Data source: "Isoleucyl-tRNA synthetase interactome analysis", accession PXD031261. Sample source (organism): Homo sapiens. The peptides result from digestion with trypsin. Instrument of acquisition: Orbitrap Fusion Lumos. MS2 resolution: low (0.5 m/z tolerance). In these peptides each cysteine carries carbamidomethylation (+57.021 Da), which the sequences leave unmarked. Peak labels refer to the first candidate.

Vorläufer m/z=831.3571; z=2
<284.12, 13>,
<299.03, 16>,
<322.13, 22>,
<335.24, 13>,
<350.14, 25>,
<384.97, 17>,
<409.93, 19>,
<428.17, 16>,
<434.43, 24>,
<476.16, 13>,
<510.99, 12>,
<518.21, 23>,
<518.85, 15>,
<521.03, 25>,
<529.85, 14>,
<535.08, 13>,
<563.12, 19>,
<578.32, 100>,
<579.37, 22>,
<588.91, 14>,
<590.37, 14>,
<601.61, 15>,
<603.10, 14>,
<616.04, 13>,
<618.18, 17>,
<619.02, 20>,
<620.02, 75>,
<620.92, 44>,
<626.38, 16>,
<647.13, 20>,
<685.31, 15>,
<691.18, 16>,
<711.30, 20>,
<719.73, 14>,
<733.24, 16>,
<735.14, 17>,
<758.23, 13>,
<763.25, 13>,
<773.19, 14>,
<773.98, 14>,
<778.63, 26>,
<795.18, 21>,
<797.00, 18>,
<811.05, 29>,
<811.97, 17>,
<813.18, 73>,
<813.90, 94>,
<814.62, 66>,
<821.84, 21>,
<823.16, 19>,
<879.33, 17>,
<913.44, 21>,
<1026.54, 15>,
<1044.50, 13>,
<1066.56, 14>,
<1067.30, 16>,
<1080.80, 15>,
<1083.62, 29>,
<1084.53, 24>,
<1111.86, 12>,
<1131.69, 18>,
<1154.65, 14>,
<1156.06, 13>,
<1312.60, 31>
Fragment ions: a2 = 322.13 | y2 = 335.24 | b2 = 350.14 | y3 = 434.43 | y5 = 578.32 | b5-H2O = 618.18 | y7 = 778.63 | y8 = 879.33 | y9 = 1026.54 | b9-H2O or y10-NH3 = 1066.56 | y10 = 1083.62 | y12 = 1312.60
Best candidate: YWDNGM(+15.99)TSLGSVCR
P(correct): 0.99
Modified residues: oxidation on M6; Elemental formula: C69H104N20O24S2; Matched intensity: 23%; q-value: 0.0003; Protein's organism: Homo sapiens; Neutral mass: 1660.700 Da; Order taken from the database: Y1-W2, D3-N4, S8-L9, G10-S11, C13-R14